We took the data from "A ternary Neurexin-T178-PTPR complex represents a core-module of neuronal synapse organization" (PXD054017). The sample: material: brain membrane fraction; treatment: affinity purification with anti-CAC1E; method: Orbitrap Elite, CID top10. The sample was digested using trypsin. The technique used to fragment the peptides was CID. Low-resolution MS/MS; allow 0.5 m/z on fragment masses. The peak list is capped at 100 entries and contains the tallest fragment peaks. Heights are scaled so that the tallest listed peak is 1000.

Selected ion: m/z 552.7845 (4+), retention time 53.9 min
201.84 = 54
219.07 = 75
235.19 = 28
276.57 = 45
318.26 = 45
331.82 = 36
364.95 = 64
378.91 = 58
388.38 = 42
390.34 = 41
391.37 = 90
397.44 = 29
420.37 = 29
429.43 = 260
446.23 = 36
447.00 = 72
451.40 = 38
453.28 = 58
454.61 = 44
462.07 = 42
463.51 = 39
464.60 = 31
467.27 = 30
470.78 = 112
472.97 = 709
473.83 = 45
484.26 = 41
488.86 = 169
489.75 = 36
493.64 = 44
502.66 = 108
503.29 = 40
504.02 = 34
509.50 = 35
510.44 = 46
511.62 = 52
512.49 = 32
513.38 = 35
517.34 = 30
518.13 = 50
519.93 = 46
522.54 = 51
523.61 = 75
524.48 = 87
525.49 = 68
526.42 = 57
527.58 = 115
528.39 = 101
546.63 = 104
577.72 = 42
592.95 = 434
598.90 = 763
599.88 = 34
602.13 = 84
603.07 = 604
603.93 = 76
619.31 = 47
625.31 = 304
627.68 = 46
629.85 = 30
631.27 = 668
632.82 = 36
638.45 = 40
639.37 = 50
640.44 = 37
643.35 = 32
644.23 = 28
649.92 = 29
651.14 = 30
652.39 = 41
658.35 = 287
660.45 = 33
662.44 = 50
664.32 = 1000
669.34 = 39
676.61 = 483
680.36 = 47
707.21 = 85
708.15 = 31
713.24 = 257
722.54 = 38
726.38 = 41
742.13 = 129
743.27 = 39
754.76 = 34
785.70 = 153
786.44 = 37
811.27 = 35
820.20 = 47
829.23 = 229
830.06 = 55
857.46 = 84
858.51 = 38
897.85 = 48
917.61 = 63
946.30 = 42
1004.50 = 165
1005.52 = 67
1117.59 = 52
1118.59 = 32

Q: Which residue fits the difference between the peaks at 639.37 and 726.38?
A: The residue mass of serine (S) is 87.03, which matches the gap of 87.01.

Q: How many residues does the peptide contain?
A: 19 amino acid residues.

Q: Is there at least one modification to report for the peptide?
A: Yes, the peptide is modified: oxidation on M2.

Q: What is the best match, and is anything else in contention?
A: AM(ox)VPHSSMFIFSTTNPIRR
Probability: 99%
Competing matches: none

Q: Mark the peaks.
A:
| m/z | ion |
|---|---|
| 472.97 | y8++ |
| 546.63 | y9++ |
| 603.07 | y10++ |
| 742.13 | y12++ |
| 785.70 | y13++ |
| 829.23 | y14++ |
| 598.90 | y15+++ |
| 631.27 | y16+++ |
| 664.32 | y17+++ |
| 713.24 | y18+++ |
| 219.07 | b2 |
| 318.26 | b3 |
| 639.37 | b6 |
| 726.38 | b7 |
| 1004.50 | b9 |
| 502.66 | b9++ |
| 1117.59 | b10 |
| 429.43 | b8++ or y7++ |
| 676.61 | y11++ or b12++ |
| 857.46 | y7 or b8 |
| 1005.52 | b9 iso1 |
| 1118.59 | b10 iso1 |